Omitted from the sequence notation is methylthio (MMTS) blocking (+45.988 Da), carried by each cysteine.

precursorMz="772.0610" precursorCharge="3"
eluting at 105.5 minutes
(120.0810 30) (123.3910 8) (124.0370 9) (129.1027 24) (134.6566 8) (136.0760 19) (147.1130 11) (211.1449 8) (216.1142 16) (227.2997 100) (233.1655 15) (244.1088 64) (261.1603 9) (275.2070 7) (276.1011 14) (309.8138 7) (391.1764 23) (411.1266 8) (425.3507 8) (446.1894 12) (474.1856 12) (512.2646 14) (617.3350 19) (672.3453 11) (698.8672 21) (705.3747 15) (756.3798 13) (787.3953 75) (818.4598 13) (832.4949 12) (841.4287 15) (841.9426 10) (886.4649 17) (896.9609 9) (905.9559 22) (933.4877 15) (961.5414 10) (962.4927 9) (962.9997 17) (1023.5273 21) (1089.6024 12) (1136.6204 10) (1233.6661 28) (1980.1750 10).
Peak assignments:
ion	m/z
y7+	787.3953
y8+ +V	886.4649
y9+ +H	1023.5273
y9++	512.2646
y10+ +I	1136.6204
y11+ +P	1233.6661
y11++	617.3350
y12++ +Y	698.8672
y13++ +D	756.3798
y15++ +GI	841.4287
y17++ +LE	962.4927
b2+ +GW	244.1088
b3+ +F	391.1764
b16++	905.9559
b16-H2O++	896.9609
a2+	216.1142
int. PI	211.1449
int. FL-CO	233.1655
int. FL	261.1603
imm F	120.0810
imm Y	136.0760
y17++ isotope	962.9997
Top candidate: GWFLEGIDYPIHVPVSEAER
P(correct): 90%
Mods: none | Theoretical neutral mass: 2313.1430 Da | Error: +7.9 ppm | Matched intensity: 58% | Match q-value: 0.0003

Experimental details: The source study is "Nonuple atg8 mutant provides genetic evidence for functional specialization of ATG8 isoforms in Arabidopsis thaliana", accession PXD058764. The analysed material came from Arabidopsis thaliana. The sample: strain: Col-0; material: seedlings, 7-day-old; extract: streptavidin pull-down of biotinylated proteins, on-bead trypsin digest. Enzyme: trypsin. How were the spectra acquired? On Orbitrap Exploris 480, using HCD.